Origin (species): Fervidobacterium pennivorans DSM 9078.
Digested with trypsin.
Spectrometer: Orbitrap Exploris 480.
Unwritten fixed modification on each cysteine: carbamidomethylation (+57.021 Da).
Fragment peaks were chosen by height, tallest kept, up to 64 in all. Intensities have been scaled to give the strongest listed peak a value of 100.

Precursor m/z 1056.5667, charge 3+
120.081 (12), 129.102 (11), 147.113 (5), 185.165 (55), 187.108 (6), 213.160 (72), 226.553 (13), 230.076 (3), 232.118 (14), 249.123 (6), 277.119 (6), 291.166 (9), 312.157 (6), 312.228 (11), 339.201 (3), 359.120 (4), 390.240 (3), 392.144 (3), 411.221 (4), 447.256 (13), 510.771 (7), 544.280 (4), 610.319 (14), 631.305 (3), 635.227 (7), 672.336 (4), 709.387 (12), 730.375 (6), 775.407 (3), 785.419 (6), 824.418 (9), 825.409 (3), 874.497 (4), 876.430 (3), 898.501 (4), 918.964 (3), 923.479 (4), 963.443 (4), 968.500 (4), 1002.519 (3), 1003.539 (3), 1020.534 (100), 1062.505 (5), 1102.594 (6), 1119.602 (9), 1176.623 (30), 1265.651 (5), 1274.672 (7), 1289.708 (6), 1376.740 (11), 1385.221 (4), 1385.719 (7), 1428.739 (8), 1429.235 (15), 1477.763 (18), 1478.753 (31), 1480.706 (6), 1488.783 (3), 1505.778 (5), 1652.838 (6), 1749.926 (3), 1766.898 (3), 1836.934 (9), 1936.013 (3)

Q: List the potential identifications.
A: IVVSGGFDEEKIKLFESLGVPVDVYGVGSK
Confidence: high

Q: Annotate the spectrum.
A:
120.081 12 immonium F
129.102 11 y1-18
147.113 5 y1
185.165 55 a2
187.108 6 y4-17^2
213.160 72 b2
226.553 13 ?
230.076 3 ?
232.118 14 ?
249.123 6 int(FE-28)
277.119 6 int(FE)
291.166 9 y3
312.157 6 int(PVD)
312.228 11 b3
339.201 3 ?
359.120 4 ?
390.240 3 ?
392.144 3 int(FDE)
411.221 4 int(VPVD)
447.256 13 y5
510.771 7 y10^2
544.280 4 ?
610.319 14 y6
631.305 3 int(PVDVYG)
635.227 7 ?
672.336 4 ?
709.387 12 y7
730.375 6 ?
775.407 3 ?
785.419 6 ?
824.418 9 y8
825.409 3 ?
874.497 4 ?
876.430 3 ?
898.501 4 ?
918.964 3 ?
923.479 4 y9
963.443 4 ?
968.500 4 ?
1002.519 3 y10-18
1003.539 3 ?
1020.534 100 y10
1062.505 5 ?
1102.594 6 ?
1119.602 9 y11
1176.623 30 y12
1265.651 5 ?
1274.672 7 b12
1289.708 6 y13
1376.740 11 y14
1385.221 4 y26^2
1385.719 7 b13-17
1428.739 8 y27^2
1429.235 15 y27^2 13C
1477.763 18 ?
1478.753 31 ?
1480.706 6 ?
1488.783 3 ?
1505.778 5 y15
1652.838 6 y16
1749.926 3 ?
1766.898 3 ?
1836.934 9 ?
1936.013 3 ?

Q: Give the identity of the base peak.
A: The peak at m/z 1020.534 comes from y10, that is, the last 10 residues (PVDVYGVGSK), charge 1+.

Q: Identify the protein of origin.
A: nicotinate phosphoribosyltransferase (Ferpe_1087, H9UCE9), residues 366 to 395.

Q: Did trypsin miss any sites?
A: Yes; the enzyme missed 2, after K11 and K13.

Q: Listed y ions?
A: y1, y3, y5, y6, y7, y8, y9, y10, y11, y12, y13, y14, y15, y16, y26 and y27.